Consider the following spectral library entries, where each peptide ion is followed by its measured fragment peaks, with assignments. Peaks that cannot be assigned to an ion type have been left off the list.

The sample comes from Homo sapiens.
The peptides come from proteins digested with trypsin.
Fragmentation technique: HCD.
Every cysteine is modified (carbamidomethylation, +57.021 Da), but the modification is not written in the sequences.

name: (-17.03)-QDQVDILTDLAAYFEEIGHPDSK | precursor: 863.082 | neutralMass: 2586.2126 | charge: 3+
|Peak m/z|RA|Annotation|
|:-:|:-:|:-:|
|1463.688|221|y13|
|1392.657|211|y12|
|1321.614|293|y11|
|1158.544|213|y10|
|1011.480|71|b9|
|993.475|60|y9-H2O|
|682.310|58|b6|
|569.221|466|b5|
|454.191|243|b4|
|446.225|420|y4|
|426.200|200|a4|
|401.207|49|internal-TDLA|
|355.126|999|b3|
|343.161|129|internal-DQV|
|330.166|211|internal-LTD|
|327.132|166|a3|
|234.145|174|y2|
|227.067|229|b2|
|199.072|69|a2|
//
Confidence: 99%

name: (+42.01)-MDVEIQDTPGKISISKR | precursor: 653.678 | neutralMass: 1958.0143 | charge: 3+
|Peak m/z|RA|Annotation|
|:-:|:-:|:-:|
|1329.730|90|y12|
|1201.675|253|y11|
|1086.649|195|y10|
|985.612|999|y9|
|893.484|408|y16^2|
|888.552|82|y8|
|835.964|87|y15^2|
|786.440|700|y14^2|
|777.437|310|y14-H2O^2|
|721.918|704|y13^2|
|703.441|192|y6|
|665.376|394|y12^2|
|656.867|470|y12-NH3^2|
|656.368|210|y12-H2O^2|
|601.846|192|y11^2 M+1|
|601.343|181|y11^2|
|590.359|217|y5|
|543.836|369|y10^2|
|517.193|95|b4|
|503.328|91|y4|
|493.311|455|y9^2|
|390.245|170|y3|
|388.153|429|b3|
|360.158|369|a3|
|345.142|90|internal-QDT|
|344.144|344|internal-DVE|
|327.129|71|internal-QDT-H2O|
|289.085|578|b2|
|283.177|99|internal-PGK|
|244.091|160|internal-QD|
|242.149|158|internal-IQ|
|229.117|94|internal-VE|
|215.103|322|internal-DV|
|201.123|66|internal-IS|
|187.108|661|internal-DV-CO|
|175.119|398|y1|
|174.058|898|b1|
|146.063|729|a1|
|104.053|459|imm. M|
|102.055|95|imm. E|
|101.071|224|imm. Q|
//
Confidence: 99%